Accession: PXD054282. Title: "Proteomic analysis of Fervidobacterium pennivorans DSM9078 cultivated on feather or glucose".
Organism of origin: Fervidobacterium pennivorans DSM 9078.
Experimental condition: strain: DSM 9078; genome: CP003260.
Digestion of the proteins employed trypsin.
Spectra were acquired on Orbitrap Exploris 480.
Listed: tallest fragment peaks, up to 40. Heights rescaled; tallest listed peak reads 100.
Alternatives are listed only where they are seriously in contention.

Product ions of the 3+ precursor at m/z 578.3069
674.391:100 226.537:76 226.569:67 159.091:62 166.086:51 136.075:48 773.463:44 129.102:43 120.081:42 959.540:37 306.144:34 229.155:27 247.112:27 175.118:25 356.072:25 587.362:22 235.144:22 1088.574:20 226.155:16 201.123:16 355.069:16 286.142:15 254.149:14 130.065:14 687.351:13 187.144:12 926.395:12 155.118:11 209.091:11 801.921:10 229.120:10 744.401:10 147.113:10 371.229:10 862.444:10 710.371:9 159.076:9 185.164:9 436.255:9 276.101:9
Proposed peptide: VM(ox)LGDIEWVSGQVKR - near certain
Modified residues: oxidation on M2 | Calculated monoisotopic mass: 1731.8978 Da | Mass error: +0.6 ppm | Matched intensity: 36% | Cleavages seen: 8 of 14 | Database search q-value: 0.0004 | Observed mass: 1731.899 Da | Order not fixed by the main ion series: V1-M2, G4-I6, G11-K14
Matched peaks: immonium W = 159.091, y1 = 175.118, b2 = 247.112, int(LGD) = 286.142, y5 = 587.362, y6 = 674.391, y12++ = 687.351, b7-CH4SO = 710.371, y7 = 773.463, y8 = 959.540, y9 = 1088.574